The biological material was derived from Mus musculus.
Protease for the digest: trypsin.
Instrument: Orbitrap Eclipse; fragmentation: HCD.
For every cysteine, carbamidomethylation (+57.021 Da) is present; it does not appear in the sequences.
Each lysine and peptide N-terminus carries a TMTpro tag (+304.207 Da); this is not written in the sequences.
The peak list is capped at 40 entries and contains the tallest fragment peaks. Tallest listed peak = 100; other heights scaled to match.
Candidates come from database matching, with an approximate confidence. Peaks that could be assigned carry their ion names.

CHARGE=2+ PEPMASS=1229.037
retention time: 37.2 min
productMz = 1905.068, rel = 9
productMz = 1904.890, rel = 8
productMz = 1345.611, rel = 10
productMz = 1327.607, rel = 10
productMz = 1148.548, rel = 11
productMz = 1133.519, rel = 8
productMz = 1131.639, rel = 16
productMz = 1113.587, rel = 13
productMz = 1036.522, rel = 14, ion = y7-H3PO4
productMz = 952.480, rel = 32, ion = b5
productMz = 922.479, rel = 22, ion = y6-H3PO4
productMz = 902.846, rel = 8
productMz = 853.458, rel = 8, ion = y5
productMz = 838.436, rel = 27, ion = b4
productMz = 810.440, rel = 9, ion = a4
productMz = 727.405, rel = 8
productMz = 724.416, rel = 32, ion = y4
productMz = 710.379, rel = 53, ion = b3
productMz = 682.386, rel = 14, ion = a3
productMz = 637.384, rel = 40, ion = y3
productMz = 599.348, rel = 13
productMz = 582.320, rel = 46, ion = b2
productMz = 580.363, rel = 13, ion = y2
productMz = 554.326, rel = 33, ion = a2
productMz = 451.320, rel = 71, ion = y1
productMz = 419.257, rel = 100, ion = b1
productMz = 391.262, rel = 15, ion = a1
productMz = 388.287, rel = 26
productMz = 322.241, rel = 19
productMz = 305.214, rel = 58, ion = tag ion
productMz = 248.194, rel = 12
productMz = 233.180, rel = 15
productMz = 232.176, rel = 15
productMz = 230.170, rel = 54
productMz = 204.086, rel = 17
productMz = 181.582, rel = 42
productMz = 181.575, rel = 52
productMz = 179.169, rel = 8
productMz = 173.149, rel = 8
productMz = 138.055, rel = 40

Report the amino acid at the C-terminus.
The residue is lysine (K).

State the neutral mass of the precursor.
The m/z less the proton mass (1.00728), all multiplied by 2, is 2456.059 Da.

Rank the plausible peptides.
NYQQNY(ph)QNS(ph)ESGEK, probability 99%

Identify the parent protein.
Y-box-binding protein 1 (Ybx1, P62960), residues 155 to 168.